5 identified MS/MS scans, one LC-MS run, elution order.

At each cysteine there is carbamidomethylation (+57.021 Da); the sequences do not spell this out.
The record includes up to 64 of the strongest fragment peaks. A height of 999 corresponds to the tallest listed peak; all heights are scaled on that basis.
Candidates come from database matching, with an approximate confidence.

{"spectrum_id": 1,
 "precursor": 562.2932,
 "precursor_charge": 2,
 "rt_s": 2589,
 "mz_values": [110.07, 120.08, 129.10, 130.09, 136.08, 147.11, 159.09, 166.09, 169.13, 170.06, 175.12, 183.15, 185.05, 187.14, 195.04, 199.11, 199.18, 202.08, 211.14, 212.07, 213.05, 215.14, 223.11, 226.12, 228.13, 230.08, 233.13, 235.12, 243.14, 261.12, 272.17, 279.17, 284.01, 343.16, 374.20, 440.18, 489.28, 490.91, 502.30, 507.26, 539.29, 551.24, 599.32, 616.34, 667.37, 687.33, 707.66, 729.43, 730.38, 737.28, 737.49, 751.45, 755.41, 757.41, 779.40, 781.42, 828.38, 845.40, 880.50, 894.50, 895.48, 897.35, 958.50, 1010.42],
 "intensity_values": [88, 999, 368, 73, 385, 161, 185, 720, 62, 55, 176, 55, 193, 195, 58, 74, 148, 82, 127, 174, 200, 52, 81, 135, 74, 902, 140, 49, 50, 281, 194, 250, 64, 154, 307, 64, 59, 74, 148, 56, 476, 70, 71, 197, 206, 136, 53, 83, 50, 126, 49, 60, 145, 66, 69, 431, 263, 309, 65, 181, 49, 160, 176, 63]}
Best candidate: DNLNKPYLF, 99%
Mass error: +0.8 ppm
Protein's organism: Homo sapiens
Measured neutral mass: 1122.572 Da
Peaks accounted for: 120.08 -> immonium F, 136.08 -> immonium Y, 166.09 -> y1, 202.08 -> a2, 212.07 -> b2-H2O, 213.05 -> b2-NH3, 228.13 -> internal-NL, 230.08 -> b2, 233.13 -> internal-PY-CO, 243.14 -> internal-NK, 261.12 -> internal-PY, 279.17 -> y2, 343.16 -> b3, 374.20 -> internal-PYL, 440.18 -> b4-NH3, 502.30 -> internal-KPYL, 539.29 -> y4, 667.37 -> y5, 781.42 -> y6, 828.38 -> b7-NH3, 845.40 -> b7, 894.50 -> y7, 958.50 -> b8

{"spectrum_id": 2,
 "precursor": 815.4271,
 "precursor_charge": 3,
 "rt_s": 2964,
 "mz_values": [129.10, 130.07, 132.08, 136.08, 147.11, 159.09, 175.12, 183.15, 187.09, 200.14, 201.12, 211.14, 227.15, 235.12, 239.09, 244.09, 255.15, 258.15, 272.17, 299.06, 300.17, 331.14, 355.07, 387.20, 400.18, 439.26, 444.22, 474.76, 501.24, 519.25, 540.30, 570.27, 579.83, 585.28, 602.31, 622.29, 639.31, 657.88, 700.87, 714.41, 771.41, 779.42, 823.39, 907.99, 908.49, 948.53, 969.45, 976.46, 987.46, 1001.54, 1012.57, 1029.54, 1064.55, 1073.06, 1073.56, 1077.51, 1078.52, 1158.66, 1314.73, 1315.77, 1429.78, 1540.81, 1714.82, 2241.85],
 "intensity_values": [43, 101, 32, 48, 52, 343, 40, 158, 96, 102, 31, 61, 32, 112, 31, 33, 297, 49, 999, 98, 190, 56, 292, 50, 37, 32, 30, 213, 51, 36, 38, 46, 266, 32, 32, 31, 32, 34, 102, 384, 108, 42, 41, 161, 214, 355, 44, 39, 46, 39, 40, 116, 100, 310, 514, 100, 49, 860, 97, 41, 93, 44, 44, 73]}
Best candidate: WISGWGSIQDGVPLPHPQTLQK, 99%
Mass error: -2.2 ppm
Protein's organism: Homo sapiens
Measured neutral mass: 2443.259 Da
Peaks accounted for: 129.10 -> y1-H2O, 147.11 -> y1, 159.09 -> immonium W, 183.15 -> internal-PL-CO, 201.12 -> internal-IS, 211.14 -> internal-PL, 235.12 -> internal-PH, 244.09 -> internal-QD, 258.15 -> y2-NH3, 272.17 -> a2, 300.17 -> b2, 331.14 -> internal-SGW, 387.20 -> b3, 400.18 -> internal-QDGV, 444.22 -> b4, 474.76 -> y8++, 579.83 -> y10++, 657.88 -> y12++, 714.41 -> y6, 779.42 -> y14++, 907.99 -> y17++, 908.49 -> y17++ isotope, 948.53 -> y8, 1029.54 -> y19++, 1064.55 -> y20-NH3++, 1073.06 -> y20++, 1073.56 -> y20++ isotope, 1158.66 -> y10, 1314.73 -> y12, 1429.78 -> y13, 1540.81 -> y14-NH3

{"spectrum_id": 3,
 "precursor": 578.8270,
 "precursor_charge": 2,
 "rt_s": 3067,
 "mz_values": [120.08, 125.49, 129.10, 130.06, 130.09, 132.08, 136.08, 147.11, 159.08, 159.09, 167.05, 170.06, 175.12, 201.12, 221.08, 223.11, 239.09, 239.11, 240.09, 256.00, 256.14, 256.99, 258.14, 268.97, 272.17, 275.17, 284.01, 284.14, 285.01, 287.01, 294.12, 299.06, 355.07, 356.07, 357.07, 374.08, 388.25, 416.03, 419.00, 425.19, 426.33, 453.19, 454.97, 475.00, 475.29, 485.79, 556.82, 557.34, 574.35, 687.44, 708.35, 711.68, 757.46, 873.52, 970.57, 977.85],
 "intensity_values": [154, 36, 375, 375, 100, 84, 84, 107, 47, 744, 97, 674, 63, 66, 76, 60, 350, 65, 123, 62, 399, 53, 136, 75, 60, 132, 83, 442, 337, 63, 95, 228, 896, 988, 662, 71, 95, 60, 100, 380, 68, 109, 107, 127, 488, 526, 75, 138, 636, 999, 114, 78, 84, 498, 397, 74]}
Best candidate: WPWIVSIQK, 99%
Mass error: -4.0 ppm
Protein's organism: Homo sapiens
Measured neutral mass: 1155.639 Da
Peaks accounted for: 129.10 -> y1-H2O, 130.09 -> y1-NH3, 147.11 -> y1, 159.09 -> immonium W, 201.12 -> internal-SI, 256.14 -> a2, 258.14 -> y2-NH3, 275.17 -> y2, 284.14 -> b2, 388.25 -> y3, 475.29 -> y4, 485.79 -> y8++, 557.34 -> y5-NH3, 574.35 -> y5, 687.44 -> y6, 873.52 -> y7, 970.57 -> y8

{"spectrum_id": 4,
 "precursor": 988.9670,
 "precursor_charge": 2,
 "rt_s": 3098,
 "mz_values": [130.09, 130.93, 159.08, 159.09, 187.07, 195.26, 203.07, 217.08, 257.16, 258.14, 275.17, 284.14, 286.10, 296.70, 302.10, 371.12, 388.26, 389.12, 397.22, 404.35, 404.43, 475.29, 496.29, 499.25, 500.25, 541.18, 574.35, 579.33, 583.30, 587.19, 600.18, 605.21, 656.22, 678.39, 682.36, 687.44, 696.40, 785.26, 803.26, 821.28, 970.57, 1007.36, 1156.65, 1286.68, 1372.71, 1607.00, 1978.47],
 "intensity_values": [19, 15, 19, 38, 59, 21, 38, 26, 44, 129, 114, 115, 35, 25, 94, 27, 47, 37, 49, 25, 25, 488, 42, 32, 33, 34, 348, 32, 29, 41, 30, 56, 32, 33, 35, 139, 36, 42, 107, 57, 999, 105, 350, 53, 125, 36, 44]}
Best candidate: GEDSTDSEWPWIVSIQK, 99%
Mass error: +1.6 ppm
Protein's organism: Homo sapiens
Measured neutral mass: 1975.919 Da
Peaks accounted for: 130.09 -> y1-NH3, 159.08 -> a2, 159.09 -> immonium W, 187.07 -> b2, 203.07 -> internal-DS, 217.08 -> internal-TD, 257.16 -> y2-H2O, 258.14 -> y2-NH3, 275.17 -> y2, 284.14 -> internal-WP, 302.10 -> b3, 371.12 -> b4-H2O, 388.26 -> y3, 389.12 -> b4, 397.22 -> internal-PWI, 475.29 -> y4, 496.29 -> internal-PWIV, 574.35 -> y5, 583.30 -> internal-WPWI, 587.19 -> b6-H2O, 605.21 -> b6, 687.44 -> y6, 696.40 -> internal-PWIVSI, 803.26 -> b8-H2O, 821.28 -> b8, 970.57 -> y8, 1007.36 -> b9, 1156.65 -> y9, 1372.71 -> y11

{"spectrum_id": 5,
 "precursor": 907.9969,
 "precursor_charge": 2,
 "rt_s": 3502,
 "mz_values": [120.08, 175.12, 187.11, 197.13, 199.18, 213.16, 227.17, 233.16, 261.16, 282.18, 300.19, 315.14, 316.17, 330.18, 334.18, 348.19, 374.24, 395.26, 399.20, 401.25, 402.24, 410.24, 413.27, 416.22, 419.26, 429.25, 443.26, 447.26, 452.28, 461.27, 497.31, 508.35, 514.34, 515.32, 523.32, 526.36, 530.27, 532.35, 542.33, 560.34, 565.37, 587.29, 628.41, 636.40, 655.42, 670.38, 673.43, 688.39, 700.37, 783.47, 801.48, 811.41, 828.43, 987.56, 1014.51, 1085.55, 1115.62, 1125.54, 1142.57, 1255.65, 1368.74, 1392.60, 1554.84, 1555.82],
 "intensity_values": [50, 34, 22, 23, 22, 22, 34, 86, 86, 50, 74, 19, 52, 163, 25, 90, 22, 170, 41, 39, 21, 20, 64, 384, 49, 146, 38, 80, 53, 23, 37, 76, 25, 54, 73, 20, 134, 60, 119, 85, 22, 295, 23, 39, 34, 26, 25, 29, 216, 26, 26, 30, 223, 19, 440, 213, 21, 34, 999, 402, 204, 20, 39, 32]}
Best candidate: LFSVLLGAWQLGNPGSR, 99%
Mass error: -2.6 ppm
Protein's organism: Homo sapiens
Measured neutral mass: 1813.979 Da
Peaks accounted for: 120.08 -> immonium F, 175.12 -> y1, 187.11 -> internal-SV, 199.18 -> internal-LL-CO, 213.16 -> internal-VL, 227.17 -> internal-LL, 233.16 -> a2, 261.16 -> b2, 282.18 -> internal-SVL-H2O, 300.19 -> internal-SVL, 315.14 -> internal-WQ, 316.17 -> internal-FSV-H2O, 330.18 -> b3-H2O, 334.18 -> internal-FSV, 348.19 -> b3, 399.20 -> y4-NH3, 413.27 -> internal-SVLL, 416.22 -> y4, 419.26 -> a4, 429.25 -> b4-H2O, 447.26 -> b4, 530.27 -> y5, 532.35 -> a5, 542.33 -> b5-H2O, 560.34 -> b5, 587.29 -> y6, 655.42 -> b6-H2O, 673.43 -> b6, 700.37 -> y7, 783.47 -> b8-H2O, 801.48 -> b8, 828.43 -> y8, 987.56 -> b9, 1014.51 -> y9, 1085.55 -> y10, 1115.62 -> b10, 1125.54 -> y11-NH3, 1142.57 -> y11, 1255.65 -> y12, 1368.74 -> y13, 1554.84 -> y15

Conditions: Biological source: Homo sapiens. Precursor fragmentation: HCD.